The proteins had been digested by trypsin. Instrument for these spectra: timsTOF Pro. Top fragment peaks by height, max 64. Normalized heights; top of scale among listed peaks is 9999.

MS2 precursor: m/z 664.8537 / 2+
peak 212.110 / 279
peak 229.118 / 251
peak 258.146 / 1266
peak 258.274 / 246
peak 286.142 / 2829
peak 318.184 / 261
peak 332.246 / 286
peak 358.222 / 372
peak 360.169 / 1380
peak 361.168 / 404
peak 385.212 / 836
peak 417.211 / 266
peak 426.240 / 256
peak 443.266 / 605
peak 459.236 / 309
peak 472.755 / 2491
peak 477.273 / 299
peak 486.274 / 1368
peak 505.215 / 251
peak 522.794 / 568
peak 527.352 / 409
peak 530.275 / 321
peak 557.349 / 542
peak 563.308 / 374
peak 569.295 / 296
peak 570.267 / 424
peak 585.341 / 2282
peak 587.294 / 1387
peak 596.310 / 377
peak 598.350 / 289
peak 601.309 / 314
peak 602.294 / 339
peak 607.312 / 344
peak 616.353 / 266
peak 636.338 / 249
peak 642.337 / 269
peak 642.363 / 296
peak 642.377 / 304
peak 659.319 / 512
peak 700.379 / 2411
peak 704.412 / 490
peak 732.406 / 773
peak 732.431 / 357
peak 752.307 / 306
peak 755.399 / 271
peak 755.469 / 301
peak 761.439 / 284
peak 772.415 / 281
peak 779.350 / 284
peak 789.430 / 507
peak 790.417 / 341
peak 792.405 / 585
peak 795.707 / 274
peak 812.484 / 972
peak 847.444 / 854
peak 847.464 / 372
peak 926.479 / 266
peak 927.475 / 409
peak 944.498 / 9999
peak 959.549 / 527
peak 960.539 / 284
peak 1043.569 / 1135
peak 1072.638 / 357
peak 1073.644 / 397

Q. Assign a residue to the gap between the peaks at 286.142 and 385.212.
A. The difference is 99.070, which corresponds to valine (V), residue mass 99.068.

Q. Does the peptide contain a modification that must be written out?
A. Modifications to report: none.

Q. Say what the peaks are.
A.
944.498,y8
286.142,b3
472.755,y8^2+
700.379,y6
585.341,int(PFLQV)
587.294,y5
360.169,y3
486.274,int(PFLQ)
258.146,a3
1043.569,y9
847.444,y7
385.212,b4
732.406,int(PFLQVF)
570.267,y5-NH3
927.475,y8-NH3
459.236,y4

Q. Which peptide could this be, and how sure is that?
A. DGIVPFLQVFGH
Confidence: near certain
Not ruled out: none close